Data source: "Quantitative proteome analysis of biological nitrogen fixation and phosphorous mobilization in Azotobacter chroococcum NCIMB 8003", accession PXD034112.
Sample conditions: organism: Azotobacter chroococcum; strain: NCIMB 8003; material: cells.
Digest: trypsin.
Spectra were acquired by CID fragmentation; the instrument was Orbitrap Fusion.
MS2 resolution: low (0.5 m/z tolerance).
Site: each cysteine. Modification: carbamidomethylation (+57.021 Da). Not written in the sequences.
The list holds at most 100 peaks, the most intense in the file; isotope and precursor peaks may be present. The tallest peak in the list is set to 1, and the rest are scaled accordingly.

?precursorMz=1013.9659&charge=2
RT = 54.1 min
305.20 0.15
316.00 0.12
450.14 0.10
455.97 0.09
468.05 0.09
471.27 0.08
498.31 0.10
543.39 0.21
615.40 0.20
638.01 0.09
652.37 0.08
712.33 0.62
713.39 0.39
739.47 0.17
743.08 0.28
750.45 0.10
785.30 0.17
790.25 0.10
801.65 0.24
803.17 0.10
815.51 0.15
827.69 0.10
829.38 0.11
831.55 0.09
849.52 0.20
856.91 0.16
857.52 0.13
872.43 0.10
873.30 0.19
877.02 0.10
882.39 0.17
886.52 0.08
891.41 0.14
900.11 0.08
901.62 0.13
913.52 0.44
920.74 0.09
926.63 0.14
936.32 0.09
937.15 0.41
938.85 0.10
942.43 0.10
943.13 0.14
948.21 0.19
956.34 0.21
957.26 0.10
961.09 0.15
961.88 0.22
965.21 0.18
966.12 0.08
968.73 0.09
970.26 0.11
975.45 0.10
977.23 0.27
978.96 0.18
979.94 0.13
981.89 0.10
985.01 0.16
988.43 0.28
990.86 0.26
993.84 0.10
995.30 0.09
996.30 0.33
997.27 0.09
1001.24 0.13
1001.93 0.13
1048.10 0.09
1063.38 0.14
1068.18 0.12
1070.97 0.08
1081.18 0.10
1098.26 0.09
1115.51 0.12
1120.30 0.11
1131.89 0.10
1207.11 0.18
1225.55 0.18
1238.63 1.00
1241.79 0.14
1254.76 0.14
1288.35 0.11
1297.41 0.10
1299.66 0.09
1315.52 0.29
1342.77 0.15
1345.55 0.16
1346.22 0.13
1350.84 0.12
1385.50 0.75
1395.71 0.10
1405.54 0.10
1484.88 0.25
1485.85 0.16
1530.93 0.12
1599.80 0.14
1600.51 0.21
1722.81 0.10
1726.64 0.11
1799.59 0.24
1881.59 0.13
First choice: NISIDVCSECHPFYTGK
Estimated confidence: low
Next best: NLSIDVCSECHPFYTGK (very low); NISLDVCSECHPFYTGK (very low); NLSLDVCSECHPFYTGK (very low)
These differ only by I and L, which have the same mass.
Peak annotations under the best match: 1385.50 y11; 712.33 y6; 1315.52 b11; 743.08 y12²⁺; 543.39 b5; 849.52 y7; 615.40 y5; 1225.55 y10; 785.30 b7-NH3; 856.91 y14²⁺; 305.20 y3; 1599.80 y13; 872.43 b8-NH3; 1722.81 b14